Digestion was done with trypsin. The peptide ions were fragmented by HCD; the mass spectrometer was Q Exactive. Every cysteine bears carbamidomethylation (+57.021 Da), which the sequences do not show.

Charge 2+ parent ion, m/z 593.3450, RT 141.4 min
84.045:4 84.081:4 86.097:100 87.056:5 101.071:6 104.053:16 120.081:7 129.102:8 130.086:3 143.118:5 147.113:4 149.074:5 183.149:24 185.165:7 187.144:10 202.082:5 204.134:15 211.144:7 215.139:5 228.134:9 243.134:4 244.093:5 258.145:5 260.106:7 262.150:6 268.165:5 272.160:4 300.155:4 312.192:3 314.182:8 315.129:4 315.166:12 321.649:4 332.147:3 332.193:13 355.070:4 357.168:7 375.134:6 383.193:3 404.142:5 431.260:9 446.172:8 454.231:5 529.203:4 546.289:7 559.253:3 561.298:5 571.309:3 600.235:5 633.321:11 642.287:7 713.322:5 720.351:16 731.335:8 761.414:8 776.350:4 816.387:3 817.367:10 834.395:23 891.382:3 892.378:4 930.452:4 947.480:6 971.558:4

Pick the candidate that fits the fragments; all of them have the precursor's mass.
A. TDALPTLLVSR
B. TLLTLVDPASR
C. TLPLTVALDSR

C, sequence TLPLTVALDSR. A count of matched b and y ions gives 1 for A, 3 for B and 6 for C.

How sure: near certain, 99%
Annotation:
- 86.097: Imm-L/I
- 187.144: a2
- 215.139: b2
- 262.150: y2
- 272.160: int(TVA)
- 300.155: int(ALD)
- 312.192: b3
- 561.298: y5
- 761.414: y7
- 971.558: y9
Probably co-isolated: MQDAITAVINSSDVQGK, 3+, precursor 592.97. Ions: y1 147.113, y2 204.134, b2 260.106, y3 332.193, b3 375.134, y4 431.260, b4 446.172, y5 546.289, b5 559.253, y6 633.321, y7 720.351, b7 731.335, y8 834.395, y9 947.480